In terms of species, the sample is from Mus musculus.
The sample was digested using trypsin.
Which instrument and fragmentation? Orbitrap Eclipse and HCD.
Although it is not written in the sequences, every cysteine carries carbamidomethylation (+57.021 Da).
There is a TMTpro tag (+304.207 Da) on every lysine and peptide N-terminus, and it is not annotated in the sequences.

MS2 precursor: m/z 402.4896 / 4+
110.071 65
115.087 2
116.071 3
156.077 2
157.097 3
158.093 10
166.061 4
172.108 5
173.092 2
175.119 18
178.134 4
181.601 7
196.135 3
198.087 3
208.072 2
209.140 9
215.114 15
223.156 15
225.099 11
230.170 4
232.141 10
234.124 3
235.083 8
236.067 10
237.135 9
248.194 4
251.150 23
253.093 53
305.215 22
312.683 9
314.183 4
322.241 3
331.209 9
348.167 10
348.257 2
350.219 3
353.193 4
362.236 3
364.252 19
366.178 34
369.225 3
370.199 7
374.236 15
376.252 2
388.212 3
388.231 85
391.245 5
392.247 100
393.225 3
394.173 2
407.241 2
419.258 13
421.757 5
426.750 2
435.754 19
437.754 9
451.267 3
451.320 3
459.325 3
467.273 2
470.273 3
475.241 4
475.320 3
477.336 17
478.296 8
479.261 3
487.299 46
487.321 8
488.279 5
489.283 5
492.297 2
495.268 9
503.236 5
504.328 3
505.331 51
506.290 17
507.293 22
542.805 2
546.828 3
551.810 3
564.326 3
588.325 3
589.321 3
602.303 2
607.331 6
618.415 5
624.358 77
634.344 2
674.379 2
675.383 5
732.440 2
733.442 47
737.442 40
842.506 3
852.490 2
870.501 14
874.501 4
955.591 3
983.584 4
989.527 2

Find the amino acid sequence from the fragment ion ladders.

The precursor ion at m/z 402.4896 carries charge 4+, so its neutral mass is 1605.929 Da.

In the y series, reading runs from the C-terminus and begins at water plus a proton (19.018):
y1 175.119: +156.101 = R
y2 232.141: +57.022 = G
y3 331.209: +99.068 = V
y4 388.231: +57.022 = G
y5 487.299: +99.068 = V
y6 624.358: +137.059 = H
y7 737.442: +113.084 = L/I
y8 874.501: +137.059 = H
y9 989.527: +115.026 = D
Delta (MH+ - last y): 617.41 = an unread stretch

Reading the b ions from the N-terminus, with a proton (1.007) as the start:
b1 392.247: +391.240 = S with the terminal +304.21
b2 505.331: +113.084 = L/I
b3 618.415: +113.084 = L/I
b4 733.442: +115.027 = D
b5 870.501: +137.059 = H
b6 983.584: +113.083 = L/I

SLLDHLHVGVGR, calculated mass 1605.928 Da, is the peptide that was matched. The steps do not tell L from I, so the letters chosen there are not shown by the ladders.

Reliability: 99%
Matched peaks: immonium H = 110.071; int. VG = 157.097; y1-17 = 158.093; y1 = 175.119; int. HV-28 = 209.140; y2-17 = 215.114; int. HL-28 = 223.156; int. DH-28 = 225.099; y2 = 232.141; int. HV = 237.135; int. HL = 251.150; int. DH = 253.093; intact tag = 305.215; y6^2 = 312.683; y3-17 = 314.183; y3 = 331.209; int. LHV = 350.219; a1 = 364.252; int. LDH = 366.178; y7^2 = 369.225; int. HLH = 388.212; y4 = 388.231; b1 = 392.247; int. HVGV = 393.225; b8^3 = 407.241; b5-18^2 = 426.750; b5^2 = 435.754; y8^2 = 437.754; y5-17 = 470.273; a2 = 477.336; int. LLDH = 479.261; y5 = 487.299; b2-18 = 487.321; b6^2 = 492.297; y9^2 = 495.268; int. DHLH = 503.236; b2 = 505.331; y10-18^2 = 542.805; y10^2 = 551.810; y6-17 = 607.331; b3 = 618.415; y6 = 624.358; b4 = 733.442; y7 = 737.442; a5 = 842.506; b5-18 = 852.490; b5 = 870.501; y8 = 874.501; a6 = 955.591; b6 = 983.584; y9 = 989.527